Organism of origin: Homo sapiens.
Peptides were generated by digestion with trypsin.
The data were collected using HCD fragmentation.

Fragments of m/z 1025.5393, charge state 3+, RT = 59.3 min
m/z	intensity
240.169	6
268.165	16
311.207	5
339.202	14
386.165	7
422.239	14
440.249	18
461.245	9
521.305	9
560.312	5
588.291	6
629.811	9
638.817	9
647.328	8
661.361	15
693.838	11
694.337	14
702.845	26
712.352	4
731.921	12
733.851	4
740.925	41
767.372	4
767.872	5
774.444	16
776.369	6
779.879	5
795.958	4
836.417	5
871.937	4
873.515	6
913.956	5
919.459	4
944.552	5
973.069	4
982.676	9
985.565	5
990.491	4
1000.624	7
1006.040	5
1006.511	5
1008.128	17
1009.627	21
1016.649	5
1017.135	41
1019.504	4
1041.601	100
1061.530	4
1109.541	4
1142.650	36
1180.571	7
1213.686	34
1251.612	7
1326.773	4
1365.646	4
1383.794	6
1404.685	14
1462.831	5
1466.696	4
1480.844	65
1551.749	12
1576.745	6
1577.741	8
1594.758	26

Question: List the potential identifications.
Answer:
  (+43.01)-FPSNSPVTHVAANTQPGLATPAVITVTANR - almost certain

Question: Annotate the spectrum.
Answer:
268.165 → internal-PGL
339.202 → internal-PGLA
386.165 → internal-PSNS
440.249 → internal-PGLAT
461.245 → y4
521.305 → y10++
560.312 → y5
661.361 → y6
731.921 → y15-H2O++
733.851 → b14++
740.925 → y15++
774.444 → y7
873.515 → y8
944.552 → y9
1041.601 → y10
1109.541 → b10
1142.650 → y11
1180.571 → b11
1213.686 → y12
1251.612 → b12
1326.773 → y13
1365.646 → b13
1383.794 → y14
1462.831 → y15-H2O
1466.696 → b14
1480.844 → y15
1576.745 → b15-H2O
1577.741 → b15-NH3
1594.758 → b15